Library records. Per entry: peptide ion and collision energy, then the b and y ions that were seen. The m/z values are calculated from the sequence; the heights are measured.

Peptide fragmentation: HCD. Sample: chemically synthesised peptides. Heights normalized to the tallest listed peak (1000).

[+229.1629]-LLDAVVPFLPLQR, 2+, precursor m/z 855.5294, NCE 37
175.119 [360] = y1; 303.178 [40] = y2; 343.254 [620] = b1; 416.262 [20] = y3; 456.338 [270] = b2;
513.314 [310] = y4; 570.350 [50] = y10(2+); 571.365 [1000] = b3; 626.398 [80] = y5; 642.402 [640] = b4;
741.471 [900] = b5; 773.467 [30] = y6; 840.539 [880] = b6; 870.520 [840] = y7; 937.592 [30] = b7;
969.588 [330] = y8; 1068.656 [200] = y9; 1084.660 [130] = b8; 1139.693 [780] = y10; 1197.745 [90] = b9;
1254.720 [310] = y11; 1367.805 [350] = y12; 1535.940 [50] = b12

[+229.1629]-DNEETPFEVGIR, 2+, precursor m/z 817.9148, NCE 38
175.119 [1000] = y1; 288.203 [60] = y2; 345.197 [730] = b1; 444.293 [960] = y4; 459.240 [290] = b2;
573.336 [80] = y5; 588.283 [500] = b3; 717.325 [810] = b4; 720.404 [40] = y6; 817.457 [540] = y7;
915.426 [30] = b6; 918.504 [290] = y8; 1047.547 [140] = y9; 1062.494 [180] = b7; 1176.589 [50] = y10;
1191.537 [220] = b8; 1290.605 [280] = b9; 1347.627 [60] = b10

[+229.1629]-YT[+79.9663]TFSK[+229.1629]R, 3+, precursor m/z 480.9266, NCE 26
175.119 [130] = y1; 266.692 [40] = y2(2+); 310.208 [250] = y3(2+); 383.742 [130] = y4(2+); 434.266 [1000] = y5(2+);
574.248 [70] = b2; 633.830 [90] = b6(2+); 822.364 [20] = b4